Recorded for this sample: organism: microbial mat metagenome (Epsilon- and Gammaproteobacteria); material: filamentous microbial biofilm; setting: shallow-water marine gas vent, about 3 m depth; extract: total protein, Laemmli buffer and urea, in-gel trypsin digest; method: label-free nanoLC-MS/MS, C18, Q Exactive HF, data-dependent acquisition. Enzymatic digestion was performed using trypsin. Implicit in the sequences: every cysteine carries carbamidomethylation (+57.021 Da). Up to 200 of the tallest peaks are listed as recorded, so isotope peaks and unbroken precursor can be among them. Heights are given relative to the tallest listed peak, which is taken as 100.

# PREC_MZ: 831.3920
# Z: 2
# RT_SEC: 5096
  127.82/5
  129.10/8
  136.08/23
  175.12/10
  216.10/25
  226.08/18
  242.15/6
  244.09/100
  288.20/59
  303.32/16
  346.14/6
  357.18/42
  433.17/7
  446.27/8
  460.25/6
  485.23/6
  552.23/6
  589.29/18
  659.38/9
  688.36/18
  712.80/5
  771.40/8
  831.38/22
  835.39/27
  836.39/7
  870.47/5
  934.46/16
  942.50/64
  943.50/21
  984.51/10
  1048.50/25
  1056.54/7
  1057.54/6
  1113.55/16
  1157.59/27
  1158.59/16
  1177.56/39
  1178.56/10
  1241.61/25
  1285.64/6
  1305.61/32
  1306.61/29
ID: NEIQENVM[Oxidation]VEGDLR - very strong, 99%
Modified residues: oxidation on M8; Elemental formula: C67H112N20O27S; Intensity explained: 69%; Bonds covered: 11 of 13; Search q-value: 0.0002; Precursor neutral mass: 1660.769 Da; Residues whose order the peaks leave open: N1-E2, G11-D12
Assignments:
175.12: y1
216.10: a2
226.08: b2-H2O
242.15: int IQ
244.09: b2
288.20: y2
357.18: b3
433.17: int M[Oxidation]VEG
460.25: y4
485.23: b4
589.29: y5
688.36: y6
771.40: y7-CH4SO
835.39: y7
836.39: y7 isotope
870.47: y8-CH4SO
934.46: y8
984.51: y9-CH4SO
1048.50: y9
1113.55: y10-CH4SO
1177.56: y10
1178.56: y10 isotope
1241.61: y11-CH4SO
1305.61: y11
1306.61: y11 isotope